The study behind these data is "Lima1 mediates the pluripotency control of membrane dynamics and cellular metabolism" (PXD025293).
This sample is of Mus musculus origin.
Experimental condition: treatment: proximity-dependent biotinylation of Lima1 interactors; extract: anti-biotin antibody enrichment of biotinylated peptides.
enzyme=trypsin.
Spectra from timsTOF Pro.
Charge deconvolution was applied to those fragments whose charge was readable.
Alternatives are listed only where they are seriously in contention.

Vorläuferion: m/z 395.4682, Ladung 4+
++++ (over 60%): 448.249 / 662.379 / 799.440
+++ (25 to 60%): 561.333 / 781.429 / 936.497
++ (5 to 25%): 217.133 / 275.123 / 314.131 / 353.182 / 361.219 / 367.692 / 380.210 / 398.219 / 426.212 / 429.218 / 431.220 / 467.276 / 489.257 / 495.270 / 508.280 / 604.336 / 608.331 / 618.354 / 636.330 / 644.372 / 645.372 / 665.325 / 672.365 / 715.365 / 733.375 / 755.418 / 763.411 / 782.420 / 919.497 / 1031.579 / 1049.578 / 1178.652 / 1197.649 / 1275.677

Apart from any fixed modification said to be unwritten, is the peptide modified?
No modification to report.

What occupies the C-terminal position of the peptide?
R, arginine.

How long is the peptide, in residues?
The peptide has 13 residues.

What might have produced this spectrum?
VWPFLHHTISSVR
Probability correct: 0.99
Also possible: none close

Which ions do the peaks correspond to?
m/z 662.379: y6
m/z 799.440: y7
m/z 448.249: y4
m/z 561.333: y5
m/z 936.497: y8
m/z 781.429: y7-H2O
m/z 495.270: internal PFLH
m/z 361.219: y3
m/z 733.375: internal PFLHHT
m/z 275.123: internal HH
m/z 1178.652: y10-H2O
m/z 1049.578: y9
m/z 398.219: internal FLH
m/z 782.420: y7-NH3
m/z 1275.677: y11-H2O
m/z 1031.579: y9-H2O
m/z 489.257: internal LHHT
m/z 431.220: y4-NH3
m/z 644.372: y6-H2O

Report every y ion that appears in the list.
y3, y4, y5, y6, y7, y8 and y9.